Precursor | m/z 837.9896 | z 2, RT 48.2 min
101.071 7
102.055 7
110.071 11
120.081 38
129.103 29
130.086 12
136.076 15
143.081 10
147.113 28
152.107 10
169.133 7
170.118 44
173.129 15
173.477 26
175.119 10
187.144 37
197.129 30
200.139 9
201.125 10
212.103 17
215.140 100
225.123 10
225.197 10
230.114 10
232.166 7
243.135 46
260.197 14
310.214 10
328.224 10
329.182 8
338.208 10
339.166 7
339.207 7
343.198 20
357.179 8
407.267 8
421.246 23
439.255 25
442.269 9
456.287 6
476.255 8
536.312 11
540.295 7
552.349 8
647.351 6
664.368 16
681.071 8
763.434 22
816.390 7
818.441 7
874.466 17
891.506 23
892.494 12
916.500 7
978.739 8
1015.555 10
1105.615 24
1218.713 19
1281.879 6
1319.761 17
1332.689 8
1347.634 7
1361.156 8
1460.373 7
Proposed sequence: EILTLK(hib)QVQEFLK (0.90)
Modified residues: hydroxyisobutyrylation on K6; Theoretical neutral mass: 1673.9604 Da; Error: +2.6 ppm; Matched intensity: 55%; Cleavages seen: 11 of 12; Taxon: Mus musculus; Neutral mass: 1673.965 Da; Order not shown by the fragments: E1-I2
Assigned peaks: 101.07 imm Q; 102.06 a1+; 120.08 imm F; 129.10 y1-H2O+; 130.09 y1-NH3+; 147.11 y1+; 215.14 a2+; 225.12 b2-H2O+; 243.14 b2+; 260.20 y2+; 328.22 a3+; 338.21 b3-H2O+; 339.17 internal VQE-H2O; 343.20 internal K(hib)Q; 357.18 internal VQE; 407.27 y3+; 439.26 b4-H2O+; 442.27 internal K(hib)QV; 536.31 y4+; 647.35 y5-NH3+; 664.37 y5+; 763.43 y6+; 874.47 y7-NH3+; 891.51 y7+; 1105.62 y8+; 1218.71 y9+; 1319.76 y10+

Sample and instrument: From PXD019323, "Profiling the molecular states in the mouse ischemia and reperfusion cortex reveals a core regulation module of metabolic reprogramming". The sample material stems from Mus musculus. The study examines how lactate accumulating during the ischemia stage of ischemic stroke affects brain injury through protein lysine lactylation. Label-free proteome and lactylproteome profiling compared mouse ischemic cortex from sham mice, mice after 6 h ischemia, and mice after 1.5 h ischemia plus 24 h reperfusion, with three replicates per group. Brain tissue lysed in 8 M urea, reduced, alkylated, trypsin digested; lactylpeptides enriched with pan anti-lactyllysine antibody beads; nanoLC (EASY-nLC 1000, 15 cm C18) on Q Exactive Plus, DDA top 12. The peptides come from proteins digested with trypsin. Spectra were recorded on Q Exactive Plus using HCD fragmentation.